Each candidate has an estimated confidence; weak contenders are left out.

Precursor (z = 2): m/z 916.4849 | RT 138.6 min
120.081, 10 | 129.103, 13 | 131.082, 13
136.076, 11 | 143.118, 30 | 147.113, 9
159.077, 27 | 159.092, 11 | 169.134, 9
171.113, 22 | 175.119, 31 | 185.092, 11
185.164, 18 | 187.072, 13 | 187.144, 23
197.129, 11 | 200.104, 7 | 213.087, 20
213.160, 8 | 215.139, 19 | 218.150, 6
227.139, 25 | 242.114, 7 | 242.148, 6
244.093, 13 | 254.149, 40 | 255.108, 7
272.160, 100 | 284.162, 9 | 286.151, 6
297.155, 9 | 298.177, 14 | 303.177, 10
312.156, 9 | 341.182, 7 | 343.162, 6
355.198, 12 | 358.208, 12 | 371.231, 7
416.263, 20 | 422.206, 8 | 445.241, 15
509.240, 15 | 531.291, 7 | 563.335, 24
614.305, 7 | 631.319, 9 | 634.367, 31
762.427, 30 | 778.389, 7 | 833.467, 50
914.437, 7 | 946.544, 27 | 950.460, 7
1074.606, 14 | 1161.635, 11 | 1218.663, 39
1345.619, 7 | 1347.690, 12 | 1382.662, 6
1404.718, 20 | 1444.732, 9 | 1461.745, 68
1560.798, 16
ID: SAIVGGEGSQLAQAFLQR (99%)
PTMs: none | Formula: C79H130N24O26 | Calculated monoisotopic mass: 1830.9588 Da | Cleavages seen: 16 of 17 | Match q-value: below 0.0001 | Measured neutral mass: 1830.955 Da | Order taken from the database: S1-A2
Ion assignments: 175.119: y1, 303.177: y2, 416.263: y3, 563.335: y4, 634.367: y5, 762.427: y6, 833.467: y7, 946.544: y8, 1074.606: y9, 1161.635: y10, 1218.663: y11, 1347.690: y12, 1404.718: y13, 1461.745: y14, 1560.798: y15, 159.077: b2, 272.160: b3, 371.231: b4, 614.305: b7, 286.151: y2-NH3, 1444.732: y14-NH3, 254.149: b3-H2O, 131.082: a2, 185.164: int IV-CO, 187.072: int GE, 200.104: int AQ, 213.160: int IV, 242.148: int QL, 244.093: int GGE, 343.162: int VGGE, 120.081: imm(F)

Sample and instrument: The study's record names Candida albicans and Proteus mirabilis HI4320. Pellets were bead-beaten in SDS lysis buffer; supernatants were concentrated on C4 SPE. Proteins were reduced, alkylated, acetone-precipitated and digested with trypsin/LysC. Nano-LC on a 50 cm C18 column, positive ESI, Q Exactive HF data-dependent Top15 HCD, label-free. Sample conditions: strain: HI4320; medium: KBM cell culture medium; treatment: none (unconditioned medium); time: 5 h. Proteolysis was carried out with trypsin. Run on Q Exactive HF.